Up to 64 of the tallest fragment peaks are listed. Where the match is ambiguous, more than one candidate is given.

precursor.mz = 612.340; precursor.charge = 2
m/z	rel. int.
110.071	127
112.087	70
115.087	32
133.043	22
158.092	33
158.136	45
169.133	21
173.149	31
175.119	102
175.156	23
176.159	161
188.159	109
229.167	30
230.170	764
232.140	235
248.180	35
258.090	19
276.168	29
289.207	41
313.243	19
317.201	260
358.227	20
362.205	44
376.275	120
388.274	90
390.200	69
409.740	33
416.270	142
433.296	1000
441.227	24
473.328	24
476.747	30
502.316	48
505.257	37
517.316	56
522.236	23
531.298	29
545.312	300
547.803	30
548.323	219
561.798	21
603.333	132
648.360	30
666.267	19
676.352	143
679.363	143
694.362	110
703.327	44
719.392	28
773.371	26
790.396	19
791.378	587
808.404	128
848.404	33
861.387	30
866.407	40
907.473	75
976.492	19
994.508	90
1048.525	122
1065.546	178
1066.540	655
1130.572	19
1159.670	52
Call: [TMT6plex]-SVEMN[Deamidated]GK[TMT6plex]
Reliability: 0.99
Calculated mass: 1222.6633 Da | Intensity explained: 60% | Bond coverage: 6 of 6 | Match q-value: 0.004 | Species: Nematostella vectensis
Annotated peaks: 230.17 (intact tag), 289.21 (a1), 317.20 (b1), 376.28 (y1), 388.27 (a2), 416.27 (b2), 433.30 (y2), 517.32 (a3), 531.30 (y3-NH3), 545.31 (b3), 548.32 (y3), 603.33 (prec-H2O^2+), 648.36 (a4), 676.35 (b4), 679.36 (y4), 773.37 (b5-H2O), 790.40 (y5-H2O), 791.38 (b5), 808.40 (y5), 848.40 (b6), 907.47 (y6)

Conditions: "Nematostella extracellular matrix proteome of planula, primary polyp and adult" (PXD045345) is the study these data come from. The sample is from Nematostella vectensis. Peptides were generated by digestion with trypsin. The mass spectrometer was Q Exactive.